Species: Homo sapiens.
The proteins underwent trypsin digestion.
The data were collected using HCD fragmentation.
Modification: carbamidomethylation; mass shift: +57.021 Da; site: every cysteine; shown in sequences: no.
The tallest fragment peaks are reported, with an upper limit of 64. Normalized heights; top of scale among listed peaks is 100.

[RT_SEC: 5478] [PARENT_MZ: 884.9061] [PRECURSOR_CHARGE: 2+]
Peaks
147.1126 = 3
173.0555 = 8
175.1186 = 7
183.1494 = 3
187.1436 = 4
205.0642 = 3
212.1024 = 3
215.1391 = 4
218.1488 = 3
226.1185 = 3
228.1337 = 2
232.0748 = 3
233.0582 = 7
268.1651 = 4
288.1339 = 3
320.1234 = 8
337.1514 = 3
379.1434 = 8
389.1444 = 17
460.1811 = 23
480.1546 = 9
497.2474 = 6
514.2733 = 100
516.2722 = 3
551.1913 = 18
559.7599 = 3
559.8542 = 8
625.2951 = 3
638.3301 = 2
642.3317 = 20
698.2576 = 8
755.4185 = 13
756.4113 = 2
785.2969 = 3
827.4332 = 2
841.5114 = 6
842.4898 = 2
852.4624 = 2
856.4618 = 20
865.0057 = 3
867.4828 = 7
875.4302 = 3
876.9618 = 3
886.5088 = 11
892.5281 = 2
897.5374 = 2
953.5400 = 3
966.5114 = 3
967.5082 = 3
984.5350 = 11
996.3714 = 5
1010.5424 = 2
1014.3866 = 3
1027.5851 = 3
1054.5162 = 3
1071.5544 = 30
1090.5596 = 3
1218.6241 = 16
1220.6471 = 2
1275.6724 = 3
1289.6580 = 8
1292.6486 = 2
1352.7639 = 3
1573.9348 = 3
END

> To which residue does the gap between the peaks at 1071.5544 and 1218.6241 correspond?
The distance between the peaks is 147.0697, which fits the residue mass of phenylalanine (F), 147.0684.

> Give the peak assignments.
175.1186 = y1 +R, 514.2733 = y4 +PQN, 642.3317 = y5 +Q, 755.4185 = y6 +L, 856.4618 = y7 +T, 1071.5544 = y9 +SQ, 1218.6241 = y10 +F, 1289.6580 = y11 +A, 173.0555 = b1 +[Carbamyl]-E, 320.1234 = b2 +F, 480.1546 = b3 +C, 551.1913 = b4 +A, 698.2576 = b5 +F, 785.2969 = b6 +S, 497.2474 = y4-NH3, 966.5114 = y8-H2O, 187.1436 = int(TL-CO), 215.1391 = int(TL), 226.1185 = int(QP), 232.0748 = int(CA), 379.1434 = int(FCA), 967.5082 = y8-H2O isotope

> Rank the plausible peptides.
[Carbamyl]-EFCAFSQTLQPQNR
Chance of being right: 0.99

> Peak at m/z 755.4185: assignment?
m/z 755.4185, ion y6, the last 6 residues (LQPQNR), charge 1+.

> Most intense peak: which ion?
The signal at m/z 514.2733 corresponds to y4, namely the last 4 residues (PQNR), charge 1+.

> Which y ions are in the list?
y1, y4, y5, y6, y7, y9, y10 and y11.

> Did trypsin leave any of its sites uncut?
None present.